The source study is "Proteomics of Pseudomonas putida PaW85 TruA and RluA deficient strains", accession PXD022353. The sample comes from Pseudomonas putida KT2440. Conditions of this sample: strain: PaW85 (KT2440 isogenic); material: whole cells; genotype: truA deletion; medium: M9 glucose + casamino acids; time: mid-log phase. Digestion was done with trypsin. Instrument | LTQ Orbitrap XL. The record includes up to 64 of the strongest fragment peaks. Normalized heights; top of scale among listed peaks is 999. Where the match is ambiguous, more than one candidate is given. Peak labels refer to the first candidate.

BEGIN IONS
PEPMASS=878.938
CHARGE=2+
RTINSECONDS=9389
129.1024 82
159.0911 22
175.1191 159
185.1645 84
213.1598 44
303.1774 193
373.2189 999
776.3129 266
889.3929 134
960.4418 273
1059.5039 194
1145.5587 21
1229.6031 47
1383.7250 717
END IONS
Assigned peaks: {"y1": 175.12, "a2": 185.16, "b2": 213.16, "y2": 303.18, "y7": 776.31, "y8": 889.39, "y9": 960.44, "y10": 1059.50, "y12": 1229.60}
Peptide matches:
  VLEADGLVALGEGDDQR [very high, 99%]
Modified residues: none | Formula: C73H121N21O29 | Protein: Transcriptional regulator, MarR family (PP_1683, Q88M91) | Residues: 70-86 | Observed mass: 1755.861 Da | Residues the ladder does not order: V1-L2, E3-D5, G6-L7, G11-D15